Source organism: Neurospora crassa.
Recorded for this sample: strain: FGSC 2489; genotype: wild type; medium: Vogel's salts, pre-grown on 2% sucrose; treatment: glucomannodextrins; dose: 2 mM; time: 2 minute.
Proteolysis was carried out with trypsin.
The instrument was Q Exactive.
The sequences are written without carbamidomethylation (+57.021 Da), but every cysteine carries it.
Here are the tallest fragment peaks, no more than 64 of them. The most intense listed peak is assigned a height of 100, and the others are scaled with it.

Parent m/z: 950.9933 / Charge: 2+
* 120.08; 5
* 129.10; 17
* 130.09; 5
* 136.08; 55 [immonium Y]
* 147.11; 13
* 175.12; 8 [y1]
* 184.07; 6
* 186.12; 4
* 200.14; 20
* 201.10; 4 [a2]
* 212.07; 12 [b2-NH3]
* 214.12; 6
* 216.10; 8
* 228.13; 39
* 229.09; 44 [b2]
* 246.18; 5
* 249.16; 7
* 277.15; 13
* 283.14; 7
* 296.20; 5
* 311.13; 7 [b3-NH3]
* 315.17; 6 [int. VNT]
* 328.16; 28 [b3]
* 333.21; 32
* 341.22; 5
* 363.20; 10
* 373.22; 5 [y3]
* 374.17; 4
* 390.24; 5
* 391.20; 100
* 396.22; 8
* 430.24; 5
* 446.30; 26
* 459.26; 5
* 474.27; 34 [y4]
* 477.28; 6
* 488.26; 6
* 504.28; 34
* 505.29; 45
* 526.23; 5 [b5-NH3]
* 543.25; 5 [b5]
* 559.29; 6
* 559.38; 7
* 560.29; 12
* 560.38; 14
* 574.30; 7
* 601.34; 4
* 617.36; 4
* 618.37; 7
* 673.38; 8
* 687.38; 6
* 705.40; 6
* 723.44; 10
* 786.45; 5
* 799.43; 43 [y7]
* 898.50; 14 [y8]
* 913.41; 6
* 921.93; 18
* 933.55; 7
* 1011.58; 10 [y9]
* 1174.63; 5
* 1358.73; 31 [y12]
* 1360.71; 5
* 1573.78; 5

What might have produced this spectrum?
NNVNTPSYIVPLDTPTR
Confidence in the match: very high

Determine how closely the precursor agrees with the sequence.
By calculation the m/z is 950.9918, which means an error of +1.6 ppm.

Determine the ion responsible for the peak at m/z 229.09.
The signal at m/z 229.09 corresponds to b2, namely the first 2 residues (NN), charge 1+.

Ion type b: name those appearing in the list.
b2, b3 and b5.